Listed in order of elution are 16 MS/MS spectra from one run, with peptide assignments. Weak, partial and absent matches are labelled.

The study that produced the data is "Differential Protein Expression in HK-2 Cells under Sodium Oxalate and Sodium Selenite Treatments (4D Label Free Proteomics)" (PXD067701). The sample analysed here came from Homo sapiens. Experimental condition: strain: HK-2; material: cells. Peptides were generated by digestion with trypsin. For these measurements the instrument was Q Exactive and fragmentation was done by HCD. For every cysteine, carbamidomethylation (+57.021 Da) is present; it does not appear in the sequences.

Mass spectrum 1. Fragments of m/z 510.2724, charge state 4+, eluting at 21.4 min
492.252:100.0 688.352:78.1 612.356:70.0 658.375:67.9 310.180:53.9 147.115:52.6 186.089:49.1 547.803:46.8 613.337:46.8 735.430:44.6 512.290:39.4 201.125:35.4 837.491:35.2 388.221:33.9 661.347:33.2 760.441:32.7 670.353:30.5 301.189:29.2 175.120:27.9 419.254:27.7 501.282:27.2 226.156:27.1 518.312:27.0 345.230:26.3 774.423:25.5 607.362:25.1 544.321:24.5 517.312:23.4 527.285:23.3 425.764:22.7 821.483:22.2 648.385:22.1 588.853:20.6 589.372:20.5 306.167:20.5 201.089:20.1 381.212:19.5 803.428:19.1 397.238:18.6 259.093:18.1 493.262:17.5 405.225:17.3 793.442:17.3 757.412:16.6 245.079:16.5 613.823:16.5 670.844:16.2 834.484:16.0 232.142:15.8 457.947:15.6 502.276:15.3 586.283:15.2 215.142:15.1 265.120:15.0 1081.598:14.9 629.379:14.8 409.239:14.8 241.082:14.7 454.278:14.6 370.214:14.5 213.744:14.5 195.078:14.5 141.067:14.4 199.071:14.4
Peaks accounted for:
147.115: y1
612.356: y5
837.491: y7
419.254: y7(2+)
512.290: y9(2+)
547.803: y10(2+)
613.337: y11(2+)
670.353: y12(2+)
586.283: b6
226.156: y2-18
661.347: y12-18(2+)
Top candidate: AGQTLDINMAGEPKPDRPK - very likely
Theoretical neutral mass: 2037.0313 Da
Mass error: +14.3 ppm
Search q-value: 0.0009
From protein: RNA-binding protein Raly (RALY, Q9UKM9)
Residues: 81-99

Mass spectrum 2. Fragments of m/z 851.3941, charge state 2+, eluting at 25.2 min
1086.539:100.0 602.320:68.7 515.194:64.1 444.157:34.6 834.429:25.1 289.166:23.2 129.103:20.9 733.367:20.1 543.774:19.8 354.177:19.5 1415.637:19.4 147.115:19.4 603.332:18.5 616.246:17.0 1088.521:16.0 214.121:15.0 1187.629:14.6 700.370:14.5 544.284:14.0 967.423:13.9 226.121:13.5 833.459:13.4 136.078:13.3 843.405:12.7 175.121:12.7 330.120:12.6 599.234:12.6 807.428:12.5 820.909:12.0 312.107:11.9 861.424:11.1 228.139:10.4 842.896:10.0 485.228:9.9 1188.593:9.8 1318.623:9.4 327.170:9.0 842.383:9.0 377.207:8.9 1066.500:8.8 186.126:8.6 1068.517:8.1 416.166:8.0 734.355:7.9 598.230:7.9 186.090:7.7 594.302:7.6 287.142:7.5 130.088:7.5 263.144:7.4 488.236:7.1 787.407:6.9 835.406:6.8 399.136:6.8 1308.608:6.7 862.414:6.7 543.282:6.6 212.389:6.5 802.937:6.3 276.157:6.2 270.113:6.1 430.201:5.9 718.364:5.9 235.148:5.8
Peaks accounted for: no ion series assigned
Top candidate: unidentified

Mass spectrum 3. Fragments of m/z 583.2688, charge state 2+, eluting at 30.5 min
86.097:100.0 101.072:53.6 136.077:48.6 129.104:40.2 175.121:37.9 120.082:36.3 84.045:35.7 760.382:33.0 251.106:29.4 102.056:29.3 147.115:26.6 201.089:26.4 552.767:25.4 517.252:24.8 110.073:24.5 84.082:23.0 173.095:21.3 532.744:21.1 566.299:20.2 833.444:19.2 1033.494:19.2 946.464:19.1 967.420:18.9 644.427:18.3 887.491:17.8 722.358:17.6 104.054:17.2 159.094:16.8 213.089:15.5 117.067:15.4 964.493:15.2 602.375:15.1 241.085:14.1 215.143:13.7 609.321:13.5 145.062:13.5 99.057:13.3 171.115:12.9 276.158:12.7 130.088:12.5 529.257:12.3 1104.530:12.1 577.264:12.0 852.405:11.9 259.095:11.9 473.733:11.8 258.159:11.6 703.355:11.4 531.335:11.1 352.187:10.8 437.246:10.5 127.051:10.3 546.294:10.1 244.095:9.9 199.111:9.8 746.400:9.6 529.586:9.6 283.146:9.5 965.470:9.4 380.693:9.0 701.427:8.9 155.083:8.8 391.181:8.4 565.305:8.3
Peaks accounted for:
147.115: y1
276.158: y2
391.181: y3
577.264: y4
852.405: y6
967.420: y7
532.744: y8(2+)
199.111: b2
129.104: y1-18
130.088: y1-17
171.115: a2
84.045: immonium E-18
84.082: immonium K-17
101.072: immonium Q
102.056: immonium E
120.082: immonium F
159.094: immonium W
Top candidate: TPDFQWDEK - very likely
Theoretical neutral mass: 1164.5088 Da
Mass error: +12.3 ppm
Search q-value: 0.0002
From protein: U5 small nuclear ribonucleoprotein 200 kDa helicase (SNRNP200, O75643)
Residues: 1205-1213

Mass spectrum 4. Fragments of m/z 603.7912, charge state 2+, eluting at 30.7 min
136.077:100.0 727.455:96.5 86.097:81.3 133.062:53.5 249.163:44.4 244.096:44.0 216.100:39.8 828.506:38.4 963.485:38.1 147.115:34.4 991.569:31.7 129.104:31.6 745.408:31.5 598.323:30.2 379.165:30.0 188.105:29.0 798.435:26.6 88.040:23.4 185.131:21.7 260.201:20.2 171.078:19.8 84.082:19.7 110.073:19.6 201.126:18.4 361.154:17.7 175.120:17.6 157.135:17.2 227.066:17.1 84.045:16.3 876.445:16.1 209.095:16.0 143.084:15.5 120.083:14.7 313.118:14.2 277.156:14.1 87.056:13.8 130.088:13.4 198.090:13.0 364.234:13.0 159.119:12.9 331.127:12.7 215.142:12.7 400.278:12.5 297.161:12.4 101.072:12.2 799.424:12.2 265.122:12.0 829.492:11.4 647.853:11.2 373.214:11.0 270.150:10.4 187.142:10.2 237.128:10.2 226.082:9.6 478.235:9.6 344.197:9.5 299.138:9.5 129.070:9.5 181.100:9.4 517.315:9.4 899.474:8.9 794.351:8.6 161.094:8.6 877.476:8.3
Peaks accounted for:
147.115: y1
260.201: y2
745.408: y6
876.445: y7
963.485: y8
244.096: b2
331.127: b3
129.104: y1-18
130.088: y1-17
226.082: b2-18
227.066: b2-17
313.118: b3-18
88.040: a1
216.100: a2
84.045: immonium Q-17
84.082: immonium K-17
86.097: immonium L/I
87.056: immonium N
101.072: immonium Q
Top candidate: DQSMGNWQIK - near certain
Theoretical neutral mass: 1205.5499 Da
Mass error: +14.9 ppm
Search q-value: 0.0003
From protein: Prelamin-A/C (LMNA, P02545)
Residues: 461-470

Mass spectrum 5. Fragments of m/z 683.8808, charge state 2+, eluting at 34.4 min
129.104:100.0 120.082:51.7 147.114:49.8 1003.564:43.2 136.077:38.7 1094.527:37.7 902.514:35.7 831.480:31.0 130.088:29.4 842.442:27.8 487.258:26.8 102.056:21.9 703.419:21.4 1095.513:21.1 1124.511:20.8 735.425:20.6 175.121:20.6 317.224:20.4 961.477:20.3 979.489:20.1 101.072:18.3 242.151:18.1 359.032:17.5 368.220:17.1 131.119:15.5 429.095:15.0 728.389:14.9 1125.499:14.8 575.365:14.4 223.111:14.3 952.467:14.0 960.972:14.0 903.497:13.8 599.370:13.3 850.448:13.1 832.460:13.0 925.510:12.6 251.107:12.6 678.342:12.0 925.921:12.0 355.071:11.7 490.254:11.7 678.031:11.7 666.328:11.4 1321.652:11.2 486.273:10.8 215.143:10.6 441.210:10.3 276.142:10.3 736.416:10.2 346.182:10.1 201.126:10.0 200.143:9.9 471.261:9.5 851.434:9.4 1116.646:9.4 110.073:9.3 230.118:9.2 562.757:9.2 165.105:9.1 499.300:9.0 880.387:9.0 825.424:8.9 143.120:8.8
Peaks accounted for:
175.121: y1
575.365: y5
703.419: y6
831.480: y7
902.514: y8
1003.564: y9
1116.646: y10
251.107: b2
346.182: b3-18
223.111: a2
101.072: immonium Q
136.077: immonium Y
Top candidate: YSLTAQQSSLIR - near certain
Theoretical neutral mass: 1365.7252 Da
Mass error: +16.0 ppm
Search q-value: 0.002
From protein: E3 ubiquitin-protein ligase UHRF1 (UHRF1, Q96T88)
Residues: 674-685

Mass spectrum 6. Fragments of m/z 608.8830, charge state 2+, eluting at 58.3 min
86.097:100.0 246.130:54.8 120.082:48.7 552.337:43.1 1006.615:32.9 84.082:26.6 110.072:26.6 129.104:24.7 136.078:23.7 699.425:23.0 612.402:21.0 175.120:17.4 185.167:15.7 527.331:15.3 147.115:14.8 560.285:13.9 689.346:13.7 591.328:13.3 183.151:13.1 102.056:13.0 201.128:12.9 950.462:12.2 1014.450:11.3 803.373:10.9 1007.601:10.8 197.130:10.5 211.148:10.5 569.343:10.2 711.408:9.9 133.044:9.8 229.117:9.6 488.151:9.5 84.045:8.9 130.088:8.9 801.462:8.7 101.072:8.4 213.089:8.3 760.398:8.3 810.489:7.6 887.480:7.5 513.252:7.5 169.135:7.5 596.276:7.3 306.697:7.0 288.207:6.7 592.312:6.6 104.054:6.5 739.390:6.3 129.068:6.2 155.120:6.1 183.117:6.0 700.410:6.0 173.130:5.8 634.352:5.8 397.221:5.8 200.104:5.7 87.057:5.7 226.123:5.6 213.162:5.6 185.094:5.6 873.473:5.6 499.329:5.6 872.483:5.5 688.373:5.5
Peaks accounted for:
175.120: y1
288.207: y2
569.343: y5
711.408: y7
810.489: y8
1006.615: y10
552.337: y11(2+)
211.148: b2
183.151: a2
86.097: immonium L/I
Top candidate: IPPVVAAPPSLR - near certain
Theoretical neutral mass: 1215.7339 Da
Mass error: +14.4 ppm
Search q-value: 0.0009
From protein: E1A-binding protein p400 (EP400, Q96L91)
Residues: 1835-1846

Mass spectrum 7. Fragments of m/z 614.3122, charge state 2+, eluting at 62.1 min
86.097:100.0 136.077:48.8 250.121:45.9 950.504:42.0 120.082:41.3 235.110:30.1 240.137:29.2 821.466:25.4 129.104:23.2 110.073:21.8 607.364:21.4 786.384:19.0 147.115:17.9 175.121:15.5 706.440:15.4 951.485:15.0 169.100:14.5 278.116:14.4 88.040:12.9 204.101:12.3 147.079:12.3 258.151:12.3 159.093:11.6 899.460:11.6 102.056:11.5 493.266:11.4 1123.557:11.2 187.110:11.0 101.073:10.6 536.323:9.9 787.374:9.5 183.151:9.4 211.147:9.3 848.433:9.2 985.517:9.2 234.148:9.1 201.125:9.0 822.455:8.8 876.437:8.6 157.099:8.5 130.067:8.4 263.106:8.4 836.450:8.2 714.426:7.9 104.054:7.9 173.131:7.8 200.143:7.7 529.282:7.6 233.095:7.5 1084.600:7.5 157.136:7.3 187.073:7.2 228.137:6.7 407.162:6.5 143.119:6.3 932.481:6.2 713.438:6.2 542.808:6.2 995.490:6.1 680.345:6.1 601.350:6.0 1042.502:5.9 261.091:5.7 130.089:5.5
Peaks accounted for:
175.121: y1
536.323: y4
607.364: y5
706.440: y6
821.466: y7
950.504: y8
278.116: b2
407.162: b3
261.091: b2-17
250.121: a2
86.097: immonium L/I
88.040: immonium D
102.056: immonium E
120.082: immonium F
136.077: immonium Y
Top candidate: NYEDVATFLR - near certain
Theoretical neutral mass: 1226.5932 Da
Mass error: +13.6 ppm
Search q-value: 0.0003
From protein: U5 small nuclear ribonucleoprotein 200 kDa helicase (SNRNP200, O75643)
Residues: 657-666

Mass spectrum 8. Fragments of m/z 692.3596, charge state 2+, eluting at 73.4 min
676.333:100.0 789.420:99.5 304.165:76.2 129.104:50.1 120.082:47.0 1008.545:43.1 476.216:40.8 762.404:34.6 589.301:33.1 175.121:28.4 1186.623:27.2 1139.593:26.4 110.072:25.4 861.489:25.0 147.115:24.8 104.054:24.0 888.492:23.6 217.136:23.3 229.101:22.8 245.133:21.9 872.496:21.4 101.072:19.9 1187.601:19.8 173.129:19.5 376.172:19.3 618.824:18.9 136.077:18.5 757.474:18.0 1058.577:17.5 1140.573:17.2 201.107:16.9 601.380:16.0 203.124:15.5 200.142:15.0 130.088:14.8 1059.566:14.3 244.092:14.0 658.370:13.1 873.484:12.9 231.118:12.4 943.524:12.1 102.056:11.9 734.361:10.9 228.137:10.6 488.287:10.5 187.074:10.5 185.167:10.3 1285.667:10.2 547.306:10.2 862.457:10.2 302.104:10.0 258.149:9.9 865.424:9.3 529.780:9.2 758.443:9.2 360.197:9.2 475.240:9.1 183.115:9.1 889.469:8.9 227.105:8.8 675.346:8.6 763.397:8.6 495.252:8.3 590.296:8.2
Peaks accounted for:
147.115: y1
547.306: y5
762.404: y7
861.489: y8
1008.545: y9
1139.593: y10
618.824: y11(2+)
245.133: b2
376.172: b3
129.104: y1-18
130.088: y1-17
258.149: y2-18
217.136: a2
475.240: internal-PMFV
101.072: immonium Q
102.056: immonium E
104.054: immonium M
120.082: immonium F
Top candidate: FPMFVSQSALEK - near certain
Theoretical neutral mass: 1382.6904 Da
Mass error: +10.3 ppm
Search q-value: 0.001
From protein: Bifunctional glutamate/proline--tRNA ligase (EPRS1, P07814)
Residues: 1078-1089

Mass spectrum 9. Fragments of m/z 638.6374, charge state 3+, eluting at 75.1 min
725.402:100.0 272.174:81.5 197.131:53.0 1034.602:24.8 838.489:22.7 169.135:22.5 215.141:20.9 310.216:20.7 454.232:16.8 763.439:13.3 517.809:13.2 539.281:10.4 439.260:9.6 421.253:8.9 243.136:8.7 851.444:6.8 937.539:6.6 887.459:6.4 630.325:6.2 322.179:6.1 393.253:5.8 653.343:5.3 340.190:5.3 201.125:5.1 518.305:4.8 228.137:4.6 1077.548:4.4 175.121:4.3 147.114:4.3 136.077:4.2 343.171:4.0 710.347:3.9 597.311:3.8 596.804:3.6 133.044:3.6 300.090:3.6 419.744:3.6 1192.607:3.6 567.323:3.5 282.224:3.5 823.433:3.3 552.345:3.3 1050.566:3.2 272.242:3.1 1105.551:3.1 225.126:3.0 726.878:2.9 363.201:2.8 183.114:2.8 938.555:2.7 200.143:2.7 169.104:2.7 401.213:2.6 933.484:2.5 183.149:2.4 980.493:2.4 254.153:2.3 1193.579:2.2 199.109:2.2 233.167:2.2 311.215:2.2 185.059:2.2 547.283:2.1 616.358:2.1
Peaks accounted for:
175.121: y1
401.213: y3
887.459: y8
1105.551: y10
1192.607: y11
596.804: y11(2+)
653.343: y12(2+)
726.878: y13(2+)
133.044: immonium C(cam)
597.311: y11(2+) iso1
Top candidate: DDCAFLSAFGDVSKPER - likely

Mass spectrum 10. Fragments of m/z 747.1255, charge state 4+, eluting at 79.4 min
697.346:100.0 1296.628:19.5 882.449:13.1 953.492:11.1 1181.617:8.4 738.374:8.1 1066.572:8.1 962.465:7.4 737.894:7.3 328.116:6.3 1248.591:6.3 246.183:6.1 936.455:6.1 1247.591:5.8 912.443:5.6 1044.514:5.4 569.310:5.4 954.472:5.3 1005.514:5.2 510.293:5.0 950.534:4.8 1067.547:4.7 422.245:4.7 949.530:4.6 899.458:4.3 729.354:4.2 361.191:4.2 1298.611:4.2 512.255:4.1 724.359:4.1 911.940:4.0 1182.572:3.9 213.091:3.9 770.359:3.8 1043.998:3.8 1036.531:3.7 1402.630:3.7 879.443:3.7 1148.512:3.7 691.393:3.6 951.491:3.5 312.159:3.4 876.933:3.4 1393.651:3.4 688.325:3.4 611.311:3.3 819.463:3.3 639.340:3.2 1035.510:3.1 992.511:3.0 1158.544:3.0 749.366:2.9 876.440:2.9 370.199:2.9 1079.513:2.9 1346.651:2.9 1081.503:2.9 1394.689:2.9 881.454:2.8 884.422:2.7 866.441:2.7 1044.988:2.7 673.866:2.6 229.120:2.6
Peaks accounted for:
246.183: y2
724.359: y6
1402.630: y12
770.359: y13(2+)
911.940: y16(2+)
962.465: y17(2+)
1043.998: y18(2+)
1079.513: y19(2+)
1158.544: y21(2+)
422.245: b5
569.310: b6
899.458: b10
1248.591: b24(2+)
881.454: b10-18
1044.514: b11-18
912.443: y16(2+) iso1
Top candidate: PGGPLFTSAAYTAVLHHSQNPDFSDEVK - very likely
Theoretical neutral mass: 2984.4305 Da
Mass error: +14.2 ppm
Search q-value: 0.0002
From protein: Dedicator of cytokinesis protein 10 (DOCK10, Q96BY6)
Residues: 720-747

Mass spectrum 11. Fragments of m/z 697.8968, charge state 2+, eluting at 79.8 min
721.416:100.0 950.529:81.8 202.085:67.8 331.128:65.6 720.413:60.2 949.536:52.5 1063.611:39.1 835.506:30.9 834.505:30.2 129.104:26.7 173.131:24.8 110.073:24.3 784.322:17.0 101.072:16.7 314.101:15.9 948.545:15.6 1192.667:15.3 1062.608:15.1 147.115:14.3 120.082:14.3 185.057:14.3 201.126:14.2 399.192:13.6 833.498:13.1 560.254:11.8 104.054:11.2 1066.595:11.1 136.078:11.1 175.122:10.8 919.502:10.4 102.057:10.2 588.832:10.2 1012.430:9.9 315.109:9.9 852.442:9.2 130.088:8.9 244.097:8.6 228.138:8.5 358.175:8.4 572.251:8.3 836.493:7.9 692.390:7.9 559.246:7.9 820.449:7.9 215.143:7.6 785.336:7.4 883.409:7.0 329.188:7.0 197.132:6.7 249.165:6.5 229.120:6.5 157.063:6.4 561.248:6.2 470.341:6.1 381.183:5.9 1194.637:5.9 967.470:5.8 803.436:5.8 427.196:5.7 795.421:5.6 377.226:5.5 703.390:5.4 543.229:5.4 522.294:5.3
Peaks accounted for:
147.115: y1
522.294: y4
692.390: y6
820.449: y7
1066.595: y9
1194.637: y10
201.126: b2
329.188: b3
703.390: b6
129.104: y1-18
130.088: y1-17
803.436: y7-17
588.832: y10-18(2+)
173.131: a2
101.072: immonium Q
102.057: immonium E
120.082: immonium F
Top candidate: TVQFVQGIFVEK - likely

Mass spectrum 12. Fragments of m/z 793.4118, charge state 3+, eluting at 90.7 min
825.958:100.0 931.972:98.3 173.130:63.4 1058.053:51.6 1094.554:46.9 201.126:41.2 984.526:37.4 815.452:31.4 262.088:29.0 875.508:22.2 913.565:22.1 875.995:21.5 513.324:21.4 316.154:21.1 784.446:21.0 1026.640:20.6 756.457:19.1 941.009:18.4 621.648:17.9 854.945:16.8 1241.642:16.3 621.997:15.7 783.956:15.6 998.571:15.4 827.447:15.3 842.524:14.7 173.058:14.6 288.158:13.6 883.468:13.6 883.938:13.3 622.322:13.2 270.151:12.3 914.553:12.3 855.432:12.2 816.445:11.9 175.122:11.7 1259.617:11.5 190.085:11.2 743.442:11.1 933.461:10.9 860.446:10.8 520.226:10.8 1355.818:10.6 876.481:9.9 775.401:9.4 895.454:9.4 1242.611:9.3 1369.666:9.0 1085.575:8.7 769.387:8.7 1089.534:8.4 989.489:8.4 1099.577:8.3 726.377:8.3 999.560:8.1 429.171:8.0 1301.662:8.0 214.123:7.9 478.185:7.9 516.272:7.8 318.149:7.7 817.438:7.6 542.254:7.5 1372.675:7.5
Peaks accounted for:
175.122: y1
513.324: y4
860.446: y7
1094.554: y9
1241.642: y10
1369.666: y11
854.945: y14(2+)
931.972: y16(2+)
989.489: y17(2+)
1089.534: y19(2+)
201.126: b2
288.158: b3
516.272: b5
933.461: b17(2+)
270.151: b3-18
173.130: a2
316.154: internal-SLD
622.322: internal-PGPLEQ
Top candidate: TVSLDPGPLEQFPHSMEPQLR - very likely
Theoretical neutral mass: 2377.1736 Da
Mass error: +16.8 ppm
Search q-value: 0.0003
From protein: mRNA turnover protein 4 homolog (MRTO4, Q9UKD2)
Residues: 134-154

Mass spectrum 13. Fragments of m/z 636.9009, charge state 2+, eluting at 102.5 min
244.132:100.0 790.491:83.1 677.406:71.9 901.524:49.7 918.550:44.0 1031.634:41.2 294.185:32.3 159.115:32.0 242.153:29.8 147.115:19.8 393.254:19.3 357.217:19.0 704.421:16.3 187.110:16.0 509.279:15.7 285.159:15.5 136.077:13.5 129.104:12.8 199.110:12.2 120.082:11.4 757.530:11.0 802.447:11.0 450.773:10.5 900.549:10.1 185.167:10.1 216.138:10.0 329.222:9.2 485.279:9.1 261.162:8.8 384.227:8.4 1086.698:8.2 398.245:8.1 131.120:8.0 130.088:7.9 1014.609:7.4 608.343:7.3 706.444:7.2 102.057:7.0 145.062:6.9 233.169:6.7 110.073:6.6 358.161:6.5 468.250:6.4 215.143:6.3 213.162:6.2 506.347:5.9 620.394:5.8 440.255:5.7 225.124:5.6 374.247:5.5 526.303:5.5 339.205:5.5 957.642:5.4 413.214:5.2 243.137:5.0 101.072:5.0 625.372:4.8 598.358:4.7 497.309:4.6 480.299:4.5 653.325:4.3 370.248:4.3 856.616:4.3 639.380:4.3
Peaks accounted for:
147.115: y1
757.530: y7
957.642: y9
1086.698: y10
187.110: b2
129.104: y1-18
130.088: y1-17
159.115: a2
102.057: immonium E
Top candidate: SVETVTLLVALK - toss-up

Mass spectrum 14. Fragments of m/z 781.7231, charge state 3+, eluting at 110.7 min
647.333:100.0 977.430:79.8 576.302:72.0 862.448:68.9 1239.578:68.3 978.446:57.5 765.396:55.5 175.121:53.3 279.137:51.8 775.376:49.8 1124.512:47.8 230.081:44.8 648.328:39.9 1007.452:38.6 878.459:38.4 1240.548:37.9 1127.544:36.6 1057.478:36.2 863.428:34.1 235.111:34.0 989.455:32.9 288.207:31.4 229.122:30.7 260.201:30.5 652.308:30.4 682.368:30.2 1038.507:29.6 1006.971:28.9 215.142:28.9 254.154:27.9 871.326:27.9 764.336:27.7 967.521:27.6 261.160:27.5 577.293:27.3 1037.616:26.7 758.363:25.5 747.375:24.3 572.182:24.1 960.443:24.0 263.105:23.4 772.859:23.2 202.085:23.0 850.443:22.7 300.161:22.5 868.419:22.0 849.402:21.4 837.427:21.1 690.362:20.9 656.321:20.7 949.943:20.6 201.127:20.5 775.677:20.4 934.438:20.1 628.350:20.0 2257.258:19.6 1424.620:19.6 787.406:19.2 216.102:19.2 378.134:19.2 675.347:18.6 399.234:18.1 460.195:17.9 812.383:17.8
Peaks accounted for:
175.121: y1
288.207: y2
576.302: y4
647.333: y5
775.376: y6
977.430: y8
1124.512: y9
1239.578: y10
690.362: b6
399.234: y3-17
758.363: y6-17
960.443: y8-17
300.161: internal-VEA
378.134: internal-DFD
Top candidate: TTLTLCVEAIDFDSQACQLR with an M+2 precursor - very likely
Theoretical neutral mass: 2340.1090 Da
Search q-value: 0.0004
From protein: Protein pelota homolog (PELO, Q9BRX2)
Residues: 63-82

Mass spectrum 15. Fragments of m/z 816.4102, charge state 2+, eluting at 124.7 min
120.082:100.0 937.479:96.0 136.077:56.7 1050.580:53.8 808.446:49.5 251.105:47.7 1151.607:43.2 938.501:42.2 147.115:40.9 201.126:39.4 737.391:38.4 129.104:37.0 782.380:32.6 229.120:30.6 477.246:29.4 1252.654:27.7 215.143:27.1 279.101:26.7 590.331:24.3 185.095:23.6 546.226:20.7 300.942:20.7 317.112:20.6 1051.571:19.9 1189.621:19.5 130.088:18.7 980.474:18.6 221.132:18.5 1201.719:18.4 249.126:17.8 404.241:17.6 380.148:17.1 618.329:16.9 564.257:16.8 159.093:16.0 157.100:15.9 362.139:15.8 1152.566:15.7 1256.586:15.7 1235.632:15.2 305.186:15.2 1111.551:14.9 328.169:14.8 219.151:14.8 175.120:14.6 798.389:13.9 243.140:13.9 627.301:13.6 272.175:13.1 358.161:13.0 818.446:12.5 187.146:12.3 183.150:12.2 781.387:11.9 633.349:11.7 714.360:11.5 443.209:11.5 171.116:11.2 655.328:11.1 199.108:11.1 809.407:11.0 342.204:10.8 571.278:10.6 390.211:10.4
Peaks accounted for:
175.120: y1
390.211: y4
477.246: y5
590.331: y6
737.391: y7
808.446: y8
937.479: y9
1050.580: y10
1151.607: y11
1252.654: y12
279.101: b2
380.148: b3
1235.632: y12-17
618.329: y12-17(2+)
362.139: b3-18
251.105: a2
187.146: internal-TI-28
201.126: internal-IS
215.143: internal-TI
120.082: immonium F
136.077: immonium Y
Top candidate: DYTTTIEAFISASGR - near certain
Theoretical neutral mass: 1630.7839 Da
Mass error: +13.5 ppm
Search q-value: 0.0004
From protein: Bifunctional glutamate/proline--tRNA ligase (EPRS1, P07814)
Residues: 1220-1234

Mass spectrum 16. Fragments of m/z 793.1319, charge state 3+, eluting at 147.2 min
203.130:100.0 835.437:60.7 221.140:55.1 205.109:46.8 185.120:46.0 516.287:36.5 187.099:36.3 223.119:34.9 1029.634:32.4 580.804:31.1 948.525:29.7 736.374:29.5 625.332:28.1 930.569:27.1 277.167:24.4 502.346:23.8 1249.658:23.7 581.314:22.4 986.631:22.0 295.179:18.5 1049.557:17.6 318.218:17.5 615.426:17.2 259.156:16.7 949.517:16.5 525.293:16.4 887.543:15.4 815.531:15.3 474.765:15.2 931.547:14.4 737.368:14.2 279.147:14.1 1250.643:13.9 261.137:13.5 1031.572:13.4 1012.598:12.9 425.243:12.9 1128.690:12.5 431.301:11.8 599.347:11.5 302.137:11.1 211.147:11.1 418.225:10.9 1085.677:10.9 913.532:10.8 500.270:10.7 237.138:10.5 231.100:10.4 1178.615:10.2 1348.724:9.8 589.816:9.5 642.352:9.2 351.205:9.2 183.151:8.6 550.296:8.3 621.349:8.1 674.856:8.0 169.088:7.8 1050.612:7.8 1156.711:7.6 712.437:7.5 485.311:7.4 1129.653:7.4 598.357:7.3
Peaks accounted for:
318.218: y2
431.301: y3
502.346: y4
615.426: y5
815.531: y7
930.569: y8
1029.634: y9
1128.690: y10
237.138: b2
550.296: b5
621.349: b6
736.374: b7
835.437: b8
418.225: b8(2+)
948.525: b9
474.765: b9(2+)
1049.557: b10
525.293: b10(2+)
1178.615: b11
589.816: b11(2+)
1249.658: b12
625.332: b12(2+)
1348.724: b13
674.856: b13(2+)
485.311: y4-17
913.532: y8-17
1012.598: y9-17
1031.572: b10-18
516.287: b10-18(2+)
580.804: b11-18(2+)
231.100: internal-TE
302.137: internal-TEA
Top candidate: VHAELADVLTEAVVDSILAIK(carb)K - very likely
Theoretical neutral mass: 2376.3264 Da
Mass error: +19.9 ppm
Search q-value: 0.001
From protein: T-complex protein 1 subunit zeta (CCT6A, P40227)
Residues: 160-181